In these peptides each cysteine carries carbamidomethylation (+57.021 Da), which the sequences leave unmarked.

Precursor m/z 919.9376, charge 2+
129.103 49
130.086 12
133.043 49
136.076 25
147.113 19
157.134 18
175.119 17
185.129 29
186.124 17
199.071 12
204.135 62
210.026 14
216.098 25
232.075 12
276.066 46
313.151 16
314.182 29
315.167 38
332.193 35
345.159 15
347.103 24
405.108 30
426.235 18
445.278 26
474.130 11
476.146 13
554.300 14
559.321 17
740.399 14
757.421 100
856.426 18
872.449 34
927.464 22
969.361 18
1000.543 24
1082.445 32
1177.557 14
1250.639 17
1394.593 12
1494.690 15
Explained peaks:
ion	m/z
y1-18	129.103
y1-17	130.086
imm. C(cam)	133.043
imm. Y	136.076
y1	147.113
a2	157.134
b2	185.129
y2-18	186.124
y2	204.135
int. TN	216.098
int. AC	232.075
int. CD	276.066
int. PTN	313.151
y3-18	314.182
y3-17	315.167
y3	332.193
b3	345.159
int. ACD	347.103
int. CDE	405.108
int. PTNL	426.235
y4	445.278
int. ACDE	476.146
y5	559.321
y7-17	740.399
y7	757.421
y8	872.449
y9	1000.543
b9	1082.445
y11	1250.639
b12	1394.593
Peptide: IACDESYKDPTNLQGK [0.99]
Molecular formula: C77H123N21O29S
Calculated mass: 1837.8516 Da
Precursor neutral mass: 1837.861 Da
Residues whose order the peaks leave open: I1-A2, D4-E5, S6-Y7, P10-T11

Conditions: Coral tissue and skeleton crushed, sonicated in 6 M urea, reduced (TCEP), alkylated (IAA), trypsin digested, C18 desalted with PRTC standard; 90 min 5–35% acetonitrile gradient on 40 cm C18 column, Q Exactive HF, DDA. Digestion protease: trypsin. Fragmentation by HCD.